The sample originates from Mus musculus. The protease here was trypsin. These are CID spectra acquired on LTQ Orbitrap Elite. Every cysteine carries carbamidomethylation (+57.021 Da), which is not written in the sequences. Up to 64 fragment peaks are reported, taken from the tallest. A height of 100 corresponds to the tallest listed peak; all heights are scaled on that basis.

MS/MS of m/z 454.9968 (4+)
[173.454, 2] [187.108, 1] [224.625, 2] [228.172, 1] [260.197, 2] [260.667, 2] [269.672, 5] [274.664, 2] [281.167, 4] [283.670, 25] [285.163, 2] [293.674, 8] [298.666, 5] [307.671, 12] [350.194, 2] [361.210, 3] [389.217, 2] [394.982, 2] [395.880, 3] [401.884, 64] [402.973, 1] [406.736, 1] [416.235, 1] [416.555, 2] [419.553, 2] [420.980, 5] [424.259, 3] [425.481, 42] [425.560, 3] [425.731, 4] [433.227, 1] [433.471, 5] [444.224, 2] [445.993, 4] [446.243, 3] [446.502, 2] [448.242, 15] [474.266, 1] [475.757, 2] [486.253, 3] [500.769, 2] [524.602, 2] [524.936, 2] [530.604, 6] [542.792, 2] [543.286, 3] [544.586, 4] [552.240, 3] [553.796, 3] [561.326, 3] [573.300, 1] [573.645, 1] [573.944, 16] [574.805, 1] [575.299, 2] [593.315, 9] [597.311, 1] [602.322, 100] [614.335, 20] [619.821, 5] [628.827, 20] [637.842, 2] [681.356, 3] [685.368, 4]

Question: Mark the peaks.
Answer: internal-SV at 187.108 | y4(2+) at 224.625 | b2 at 228.172 | y5(2+) at 281.167 | b6-H2O(2+) at 298.666 | b6(2+) at 307.671 | y3 at 361.210 | y12(3+) at 401.884 | b13(3+) at 419.553 | y13(3+) at 425.560 | y4 at 448.242 | y16(3+) at 530.604 | y11(2+) at 553.796 | y5 at 561.326 | y17(3+) at 573.300 | b6-NH3 at 597.311 | y12(2+) at 602.322 | b6 at 614.335 | b13-H2O(2+) at 619.821 | b13(2+) at 628.827 | y13(2+) at 637.842 | y14(2+) at 681.356 | b14(2+) at 685.368

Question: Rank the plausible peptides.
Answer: VKPMSAPSRSSGALSVDK
Reliability: almost certain, 99%

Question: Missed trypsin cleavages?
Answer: Yes: after R9 (1 in all).

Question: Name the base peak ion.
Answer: At m/z 602.322 the ion is y12(2+), which denotes the last 12 residues (PSRSSGALSVDK), charge 2+.

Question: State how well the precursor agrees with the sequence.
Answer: Using the theoretical m/z of 454.9951, one obtains an error of +3.7 ppm.